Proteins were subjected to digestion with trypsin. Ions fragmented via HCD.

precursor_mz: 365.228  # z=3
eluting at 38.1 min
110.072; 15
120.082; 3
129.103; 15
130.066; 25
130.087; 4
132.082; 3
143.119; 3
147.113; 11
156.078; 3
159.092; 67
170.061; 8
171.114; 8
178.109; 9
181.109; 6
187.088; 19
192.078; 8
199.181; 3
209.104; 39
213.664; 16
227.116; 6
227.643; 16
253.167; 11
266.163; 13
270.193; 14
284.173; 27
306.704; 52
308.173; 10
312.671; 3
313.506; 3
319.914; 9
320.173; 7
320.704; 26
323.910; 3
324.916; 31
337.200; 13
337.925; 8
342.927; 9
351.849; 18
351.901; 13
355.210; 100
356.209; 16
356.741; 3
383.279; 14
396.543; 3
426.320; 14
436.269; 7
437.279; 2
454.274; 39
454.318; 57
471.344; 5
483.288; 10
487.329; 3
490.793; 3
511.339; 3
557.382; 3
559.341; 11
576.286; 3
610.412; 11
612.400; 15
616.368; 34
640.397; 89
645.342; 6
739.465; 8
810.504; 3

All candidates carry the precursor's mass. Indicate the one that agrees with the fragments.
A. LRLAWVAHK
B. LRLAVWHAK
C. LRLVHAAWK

A fits best. Totals of matched b and y ions: 14 for A, 8 for B and 4 for C.

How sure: 99%
Marked peaks:
147.113 y1
284.173 y2
355.210 y3
178.109 y3 2+
454.274 y4
227.643 y4 2+
490.793 y8 2+
270.193 b2
383.279 b3
454.318 b4
640.397 b5
320.704 b5 2+
739.465 b6
810.504 b7
129.103 y1-H2O
130.087 y1-NH3
266.163 y2-H2O
337.200 y3-H2O
436.269 y4-H2O
253.167 b2-NH3
426.320 a4
612.400 a5
143.119 internal VA-CO
171.114 internal VA
181.109 internal AH-CO
209.104 internal AH
308.173 internal VAH
110.072 imm. H
159.092 imm. W